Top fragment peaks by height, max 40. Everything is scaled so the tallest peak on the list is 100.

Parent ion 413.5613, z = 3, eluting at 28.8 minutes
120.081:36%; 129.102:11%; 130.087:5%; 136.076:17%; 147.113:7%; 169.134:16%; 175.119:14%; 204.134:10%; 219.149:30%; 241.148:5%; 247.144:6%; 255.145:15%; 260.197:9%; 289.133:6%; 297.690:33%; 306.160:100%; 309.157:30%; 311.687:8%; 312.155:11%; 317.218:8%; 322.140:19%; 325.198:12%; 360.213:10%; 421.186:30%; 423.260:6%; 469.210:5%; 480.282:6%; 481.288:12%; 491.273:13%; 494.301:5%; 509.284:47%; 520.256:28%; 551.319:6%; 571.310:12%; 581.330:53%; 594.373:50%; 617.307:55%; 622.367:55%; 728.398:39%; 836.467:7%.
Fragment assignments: y(1) 175.119; y(2) 306.160; y(3) 421.186; y(4) 520.256; y(5) 617.307; y(5)++ 309.157; y(10)++ 571.310; b(3) 325.198; b(5) 509.284; b(5)++ 255.145; b(6) 622.367; b(6)++ 311.687; b(7)++ 360.213; y(2)-NH3 289.133; b(5)-H2O 491.273; a(5) 481.288; a(6) 594.373; int. PVD 312.155; int. PSLPV 494.301
Call: PARPSLPVDMR (0.99)
Modified residues: none
Chemical formula: C53H91N17O15S
Theoretical neutral mass: 1237.6601 Da
Precursor error: +1.6 ppm
Stretches of unproven order: A2-R3, P4-S5

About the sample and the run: Organism: Homo sapiens. Ion dissociation was performed by HCD.